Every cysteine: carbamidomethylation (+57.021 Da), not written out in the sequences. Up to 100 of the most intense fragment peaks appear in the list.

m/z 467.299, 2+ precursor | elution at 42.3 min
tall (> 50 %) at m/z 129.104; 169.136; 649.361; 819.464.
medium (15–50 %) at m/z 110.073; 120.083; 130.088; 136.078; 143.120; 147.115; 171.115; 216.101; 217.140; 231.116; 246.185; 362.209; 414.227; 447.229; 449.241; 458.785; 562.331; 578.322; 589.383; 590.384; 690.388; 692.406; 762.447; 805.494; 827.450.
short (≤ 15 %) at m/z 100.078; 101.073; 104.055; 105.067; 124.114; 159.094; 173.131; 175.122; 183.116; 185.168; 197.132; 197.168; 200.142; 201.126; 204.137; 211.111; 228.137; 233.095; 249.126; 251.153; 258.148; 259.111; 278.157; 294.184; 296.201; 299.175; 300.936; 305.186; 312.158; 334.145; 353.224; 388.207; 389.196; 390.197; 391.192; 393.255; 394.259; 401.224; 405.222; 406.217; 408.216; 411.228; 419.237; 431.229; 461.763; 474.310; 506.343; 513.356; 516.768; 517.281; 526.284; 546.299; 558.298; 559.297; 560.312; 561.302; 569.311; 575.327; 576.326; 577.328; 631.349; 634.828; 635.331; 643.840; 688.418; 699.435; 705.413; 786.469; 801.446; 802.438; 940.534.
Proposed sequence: KLADFIVK
Probability correct: 0.99
Not ruled out: none in contention
Modifications: none | Chemical formula: C45H76N10O11 | Theoretical neutral mass: 932.5695 Da | Matched intensity: 21% | Bond coverage: 6 of 7 | Stretches of unproven order: A3-D4
Matched peaks: 120.083 (imm F); 129.104 (y1-H2O); 130.088 (y1-NH3); 147.115 (y1); 246.185 (y2); 296.201 (b3-NH3); 411.228 (b4-NH3); 458.785 (prec-NH3^2); 506.343 (y4); 558.298 (b5-NH3); 575.327 (b5); 688.418 (b6); 692.406 (y6); 805.494 (y7)
Probably mixed in: LGISLSGTGK (2+, m/z 466.78): 171.115 (b2); 204.137 (y2); 305.186 (y3); 362.209 (y4); 449.241 (y5); 562.331 (y6); 649.361 (y7); 762.447 (y8); 819.464 (y9)

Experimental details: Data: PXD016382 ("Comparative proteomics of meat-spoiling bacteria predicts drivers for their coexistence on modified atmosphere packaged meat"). The sample: material: bacterial cells; medium: meat simulation medium; time: exponential growth phase. Proteolysis: trypsin. Instrument = Q Exactive HF-X; fragmentation = HCD.